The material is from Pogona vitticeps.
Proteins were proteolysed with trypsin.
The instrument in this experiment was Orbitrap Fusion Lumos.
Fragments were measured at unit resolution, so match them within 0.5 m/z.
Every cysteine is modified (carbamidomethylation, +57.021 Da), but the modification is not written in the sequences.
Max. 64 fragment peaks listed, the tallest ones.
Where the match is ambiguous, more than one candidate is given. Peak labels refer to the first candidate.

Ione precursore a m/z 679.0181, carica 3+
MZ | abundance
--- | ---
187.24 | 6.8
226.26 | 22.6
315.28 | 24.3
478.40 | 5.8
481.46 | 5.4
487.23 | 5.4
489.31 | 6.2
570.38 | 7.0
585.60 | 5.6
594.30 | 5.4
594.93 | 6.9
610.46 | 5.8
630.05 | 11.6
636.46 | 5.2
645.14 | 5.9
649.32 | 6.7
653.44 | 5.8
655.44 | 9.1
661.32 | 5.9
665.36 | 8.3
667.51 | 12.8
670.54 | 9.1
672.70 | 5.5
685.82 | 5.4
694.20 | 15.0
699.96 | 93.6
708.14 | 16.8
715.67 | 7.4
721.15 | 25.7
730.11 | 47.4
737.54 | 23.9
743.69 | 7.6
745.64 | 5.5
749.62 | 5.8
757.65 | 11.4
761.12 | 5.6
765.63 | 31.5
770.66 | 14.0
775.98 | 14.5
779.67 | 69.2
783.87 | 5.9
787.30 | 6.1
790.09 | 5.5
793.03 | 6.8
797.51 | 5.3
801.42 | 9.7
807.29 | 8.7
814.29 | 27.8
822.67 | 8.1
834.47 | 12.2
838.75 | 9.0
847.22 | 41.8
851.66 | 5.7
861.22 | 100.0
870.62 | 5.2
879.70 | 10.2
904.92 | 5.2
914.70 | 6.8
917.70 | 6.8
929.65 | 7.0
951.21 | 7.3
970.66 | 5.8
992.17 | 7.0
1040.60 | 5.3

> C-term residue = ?
That is alanine (A).

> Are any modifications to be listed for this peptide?
Negative.

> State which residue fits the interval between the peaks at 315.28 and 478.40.
Delta = 163.12; match: tyrosine (Y) (residue mass 163.06).

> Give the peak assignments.
315.28: y3 +PKA
478.40: y4 +Y
489.31: y9 2+
761.12: y14 2+
630.05: b11 2+
730.11: b13 2+ +VT
779.67: b14 2+ +V
861.22: b15 2+ +Y
661.32: y6-NH3
670.54: b12-H2O 2+
721.15: b13-H2O 2+
770.66: b14-H2O 2+

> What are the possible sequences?
ARMRPPEGYEAVTVYPKA
How sure: 0.99
Also possible: n/a

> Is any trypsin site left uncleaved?
2 (after R2 and K17).

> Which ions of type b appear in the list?
b11, b13, b14 and b15.

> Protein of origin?
PDZ and LIM domain protein 3 (PDLIM3, A0A6J0UD35), residues 346 to 363.